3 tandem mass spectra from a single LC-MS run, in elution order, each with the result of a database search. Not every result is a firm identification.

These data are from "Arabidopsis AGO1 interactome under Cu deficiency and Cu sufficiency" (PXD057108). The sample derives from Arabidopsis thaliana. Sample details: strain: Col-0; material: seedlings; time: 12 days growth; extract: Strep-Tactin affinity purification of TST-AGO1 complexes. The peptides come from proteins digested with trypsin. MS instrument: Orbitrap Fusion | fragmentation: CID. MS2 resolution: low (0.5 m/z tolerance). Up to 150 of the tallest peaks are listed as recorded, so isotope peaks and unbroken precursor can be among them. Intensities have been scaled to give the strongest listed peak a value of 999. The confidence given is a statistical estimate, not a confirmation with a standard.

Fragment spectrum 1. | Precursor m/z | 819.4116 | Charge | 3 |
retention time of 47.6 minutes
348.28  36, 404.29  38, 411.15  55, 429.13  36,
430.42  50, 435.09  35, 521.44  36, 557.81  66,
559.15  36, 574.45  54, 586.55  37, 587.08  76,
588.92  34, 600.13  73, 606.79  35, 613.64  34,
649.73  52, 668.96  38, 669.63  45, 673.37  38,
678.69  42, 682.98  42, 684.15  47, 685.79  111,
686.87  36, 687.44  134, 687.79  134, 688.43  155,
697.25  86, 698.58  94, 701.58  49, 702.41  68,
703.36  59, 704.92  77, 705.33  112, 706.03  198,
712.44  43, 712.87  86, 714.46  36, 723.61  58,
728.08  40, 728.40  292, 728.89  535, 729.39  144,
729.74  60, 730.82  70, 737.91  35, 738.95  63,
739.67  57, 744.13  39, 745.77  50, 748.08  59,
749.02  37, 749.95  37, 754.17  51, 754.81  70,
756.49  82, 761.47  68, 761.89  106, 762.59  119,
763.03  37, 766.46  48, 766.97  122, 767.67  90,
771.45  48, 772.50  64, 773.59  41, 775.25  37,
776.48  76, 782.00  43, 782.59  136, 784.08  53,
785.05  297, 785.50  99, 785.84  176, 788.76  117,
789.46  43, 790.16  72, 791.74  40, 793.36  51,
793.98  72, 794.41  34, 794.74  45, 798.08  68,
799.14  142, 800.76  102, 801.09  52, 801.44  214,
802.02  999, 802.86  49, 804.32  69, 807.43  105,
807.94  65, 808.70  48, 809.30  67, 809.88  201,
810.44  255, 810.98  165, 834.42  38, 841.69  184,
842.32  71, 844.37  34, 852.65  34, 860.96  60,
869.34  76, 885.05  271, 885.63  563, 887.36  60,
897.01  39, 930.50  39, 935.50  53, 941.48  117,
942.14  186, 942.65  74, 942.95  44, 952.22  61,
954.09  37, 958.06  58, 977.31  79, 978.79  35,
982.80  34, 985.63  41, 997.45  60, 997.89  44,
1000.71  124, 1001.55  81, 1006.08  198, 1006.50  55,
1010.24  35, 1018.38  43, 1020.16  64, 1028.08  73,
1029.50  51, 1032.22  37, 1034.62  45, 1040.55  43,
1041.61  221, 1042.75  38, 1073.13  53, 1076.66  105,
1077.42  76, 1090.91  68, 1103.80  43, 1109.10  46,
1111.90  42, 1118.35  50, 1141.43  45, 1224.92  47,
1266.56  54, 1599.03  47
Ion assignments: y14++ = 728.40, y15++ = 785.05, y16++ = 841.69, y17++ = 885.05, y18++ = 941.48, y21++ = 1076.66, b6 = 574.45, b7 = 687.44, b10 = 1000.71, b8-H2O = 756.49, b10 isotope = 1001.55
Hits:
- SSEAAQLSLLPSVSDSSHASQPTR selected as M+1: 85%
Explained intensity: 13%

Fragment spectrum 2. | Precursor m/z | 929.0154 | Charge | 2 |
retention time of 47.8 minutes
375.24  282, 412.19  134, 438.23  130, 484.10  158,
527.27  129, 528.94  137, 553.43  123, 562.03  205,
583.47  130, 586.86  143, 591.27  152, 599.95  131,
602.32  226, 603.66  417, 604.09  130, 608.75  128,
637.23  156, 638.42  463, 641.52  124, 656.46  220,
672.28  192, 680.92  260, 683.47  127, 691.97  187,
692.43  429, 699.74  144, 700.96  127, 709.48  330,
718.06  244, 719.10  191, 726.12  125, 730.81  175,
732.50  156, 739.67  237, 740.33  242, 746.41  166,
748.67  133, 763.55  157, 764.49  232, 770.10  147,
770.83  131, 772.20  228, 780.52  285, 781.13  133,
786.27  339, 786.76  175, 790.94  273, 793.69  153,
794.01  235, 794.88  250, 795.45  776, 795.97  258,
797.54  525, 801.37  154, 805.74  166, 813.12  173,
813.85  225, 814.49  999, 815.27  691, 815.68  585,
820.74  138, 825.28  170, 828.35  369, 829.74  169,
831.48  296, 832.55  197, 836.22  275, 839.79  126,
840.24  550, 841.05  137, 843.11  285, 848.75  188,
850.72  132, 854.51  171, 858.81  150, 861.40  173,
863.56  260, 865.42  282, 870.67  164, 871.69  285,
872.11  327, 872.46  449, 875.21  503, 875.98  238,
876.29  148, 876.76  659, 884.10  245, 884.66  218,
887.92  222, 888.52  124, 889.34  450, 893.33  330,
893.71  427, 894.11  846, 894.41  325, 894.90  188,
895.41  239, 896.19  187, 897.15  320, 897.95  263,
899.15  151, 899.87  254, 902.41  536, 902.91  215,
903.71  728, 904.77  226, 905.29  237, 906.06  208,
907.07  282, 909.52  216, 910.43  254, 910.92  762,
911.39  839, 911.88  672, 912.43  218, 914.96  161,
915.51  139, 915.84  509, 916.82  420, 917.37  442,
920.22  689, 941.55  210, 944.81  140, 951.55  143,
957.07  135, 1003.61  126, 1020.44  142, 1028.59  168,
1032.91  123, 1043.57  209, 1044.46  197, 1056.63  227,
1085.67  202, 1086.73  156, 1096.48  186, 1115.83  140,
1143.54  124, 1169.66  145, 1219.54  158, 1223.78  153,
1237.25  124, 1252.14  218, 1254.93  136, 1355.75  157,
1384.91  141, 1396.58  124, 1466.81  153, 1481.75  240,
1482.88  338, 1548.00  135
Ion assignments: none
Hits: unknown

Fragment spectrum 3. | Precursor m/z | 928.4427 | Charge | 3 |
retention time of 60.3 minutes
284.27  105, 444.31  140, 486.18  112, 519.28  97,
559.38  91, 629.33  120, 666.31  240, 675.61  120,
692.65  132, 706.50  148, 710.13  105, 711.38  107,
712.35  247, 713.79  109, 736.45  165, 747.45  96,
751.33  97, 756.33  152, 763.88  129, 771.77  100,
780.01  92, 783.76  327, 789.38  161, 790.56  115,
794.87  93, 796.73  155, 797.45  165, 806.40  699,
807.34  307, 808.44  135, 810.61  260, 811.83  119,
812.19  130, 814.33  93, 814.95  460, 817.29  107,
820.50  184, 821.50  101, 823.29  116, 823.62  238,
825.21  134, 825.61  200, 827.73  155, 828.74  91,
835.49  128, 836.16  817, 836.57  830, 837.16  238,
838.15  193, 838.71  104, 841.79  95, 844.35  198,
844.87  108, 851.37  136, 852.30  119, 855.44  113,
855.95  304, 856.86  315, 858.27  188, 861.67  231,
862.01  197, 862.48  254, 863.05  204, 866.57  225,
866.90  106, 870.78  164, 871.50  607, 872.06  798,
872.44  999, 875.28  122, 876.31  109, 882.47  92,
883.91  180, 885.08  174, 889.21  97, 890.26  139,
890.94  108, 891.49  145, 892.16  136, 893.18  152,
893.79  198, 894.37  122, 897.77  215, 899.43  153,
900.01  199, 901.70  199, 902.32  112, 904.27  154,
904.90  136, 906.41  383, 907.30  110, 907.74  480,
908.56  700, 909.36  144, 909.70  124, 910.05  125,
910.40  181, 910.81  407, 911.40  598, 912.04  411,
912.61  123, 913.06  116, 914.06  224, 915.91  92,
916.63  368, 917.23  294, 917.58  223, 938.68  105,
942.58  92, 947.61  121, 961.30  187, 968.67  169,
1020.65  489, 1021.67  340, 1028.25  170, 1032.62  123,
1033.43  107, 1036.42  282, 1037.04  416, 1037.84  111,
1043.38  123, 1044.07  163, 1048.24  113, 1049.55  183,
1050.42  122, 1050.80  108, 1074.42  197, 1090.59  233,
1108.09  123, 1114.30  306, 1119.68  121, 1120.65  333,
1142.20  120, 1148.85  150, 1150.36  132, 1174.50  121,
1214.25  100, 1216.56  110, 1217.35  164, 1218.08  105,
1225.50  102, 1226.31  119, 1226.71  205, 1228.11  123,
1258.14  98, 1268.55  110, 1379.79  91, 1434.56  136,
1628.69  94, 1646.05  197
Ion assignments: y4 = 444.31, y5 = 559.38, y6 = 706.50, y7 = 820.50, y9 = 1020.65, y10 = 1119.68, y11 = 1216.56, y15++ = 825.61, y17++ = 938.68, y19++ = 1036.42, b7 = 712.35, b9 = 908.56, b17++ = 882.47, y7 isotope = 821.50, y9 isotope = 1021.67
Hits:
- GAQQVN(+0.98)LPVPEGC(+57.02)TDPVAENFDPTAR: 25%
- GAQQ(+0.98)VNLPVPEGC(+57.02)TDPVAENFDPTAR: 25%
- GAQ(+0.98)QVNLPVPEGC(+57.02)TDPVAENFDPTAR: 25%